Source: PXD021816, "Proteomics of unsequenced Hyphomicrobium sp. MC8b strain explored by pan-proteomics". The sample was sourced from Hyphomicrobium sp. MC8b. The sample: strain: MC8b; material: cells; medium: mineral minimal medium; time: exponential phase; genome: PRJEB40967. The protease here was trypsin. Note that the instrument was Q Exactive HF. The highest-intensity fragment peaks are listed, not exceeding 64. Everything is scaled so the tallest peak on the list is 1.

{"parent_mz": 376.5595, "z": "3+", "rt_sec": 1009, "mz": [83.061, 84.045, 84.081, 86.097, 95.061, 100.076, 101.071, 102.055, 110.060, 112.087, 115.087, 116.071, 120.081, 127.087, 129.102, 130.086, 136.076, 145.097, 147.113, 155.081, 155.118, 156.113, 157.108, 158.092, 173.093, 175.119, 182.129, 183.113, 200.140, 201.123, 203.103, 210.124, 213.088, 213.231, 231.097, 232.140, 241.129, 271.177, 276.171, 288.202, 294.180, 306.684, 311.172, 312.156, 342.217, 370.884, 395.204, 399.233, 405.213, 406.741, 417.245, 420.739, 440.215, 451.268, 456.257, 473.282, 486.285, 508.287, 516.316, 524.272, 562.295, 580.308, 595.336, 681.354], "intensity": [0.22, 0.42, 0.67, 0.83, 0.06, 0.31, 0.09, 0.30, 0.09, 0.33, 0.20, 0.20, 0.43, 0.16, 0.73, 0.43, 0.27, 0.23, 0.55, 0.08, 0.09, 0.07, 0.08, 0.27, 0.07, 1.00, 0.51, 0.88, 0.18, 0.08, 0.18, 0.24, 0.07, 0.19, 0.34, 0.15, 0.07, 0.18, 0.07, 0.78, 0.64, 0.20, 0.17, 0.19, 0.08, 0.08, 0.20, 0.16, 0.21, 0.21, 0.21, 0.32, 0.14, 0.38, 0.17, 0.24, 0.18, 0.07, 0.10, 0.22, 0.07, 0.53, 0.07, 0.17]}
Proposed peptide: RELGRVEIR (99%)
PTMs: none; Molecular formula: C47H86N18O14; Mass error: -0.4 ppm; From protein: Fructose-1,6-bisphosphatase (SAMN04488557_1551, A0A1I7NCB8); Location: 56-64; Neutral mass: 1126.657 Da; Residues whose order the peaks leave open: E2-L3
Annotated peaks:
imm E-H2O	84.045
imm L/I	86.097
imm E	102.055
imm R-NH3	112.087
y1-H2O	157.108
y1-NH3	158.092
y1	175.119
y2-NH3	271.177
y2	288.202
b5²⁺	306.684
precursor-NH3³⁺	370.884
b3	399.233
y3	417.245
b7²⁺	420.739
b4	456.257
y8²⁺	486.285
y4	516.316
b5-NH3	595.336